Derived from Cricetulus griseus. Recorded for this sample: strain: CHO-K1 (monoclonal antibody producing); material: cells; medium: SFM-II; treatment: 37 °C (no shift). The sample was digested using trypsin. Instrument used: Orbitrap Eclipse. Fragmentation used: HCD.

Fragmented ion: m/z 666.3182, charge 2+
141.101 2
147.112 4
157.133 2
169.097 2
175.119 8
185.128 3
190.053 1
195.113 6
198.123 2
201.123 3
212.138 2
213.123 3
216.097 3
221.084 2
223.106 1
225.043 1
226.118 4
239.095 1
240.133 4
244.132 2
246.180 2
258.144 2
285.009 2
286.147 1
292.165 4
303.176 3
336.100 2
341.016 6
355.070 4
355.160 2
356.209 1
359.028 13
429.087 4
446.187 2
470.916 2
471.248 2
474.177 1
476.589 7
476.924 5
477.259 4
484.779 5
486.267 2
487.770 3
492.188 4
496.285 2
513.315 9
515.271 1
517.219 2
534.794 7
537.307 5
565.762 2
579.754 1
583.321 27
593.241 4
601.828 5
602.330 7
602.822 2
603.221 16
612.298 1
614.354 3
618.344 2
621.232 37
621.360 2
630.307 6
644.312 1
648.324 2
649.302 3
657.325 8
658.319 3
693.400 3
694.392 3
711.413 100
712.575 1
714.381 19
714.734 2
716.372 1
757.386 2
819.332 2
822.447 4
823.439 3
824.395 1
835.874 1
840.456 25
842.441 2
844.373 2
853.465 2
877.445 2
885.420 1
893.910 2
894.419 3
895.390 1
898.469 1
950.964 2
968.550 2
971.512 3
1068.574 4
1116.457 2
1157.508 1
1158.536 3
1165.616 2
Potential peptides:
  C(+39.99)GYKEPTPIQR, favoured, 70%
Neutral mass: 1330.622 Da
Peak annotations: 175.119 y1, 303.176 y2, 513.315 y4, 614.354 y5, 711.413 y6, 356.209 y6 2+, 840.456 y7, 968.550 y8, 484.779 y8 2+, 492.188 b4, 621.232 b5, 819.332 b7, 286.147 y2-NH3, 496.285 y4-NH3, 693.400 y6-H2O, 694.392 y6-NH3, 822.447 y7-H2O, 474.177 b4-H2O, 603.221 b5-H2O, 336.100 a3, 593.241 a5, 240.133 internal KE-H2O, 258.144 internal KE, 292.165 internal YK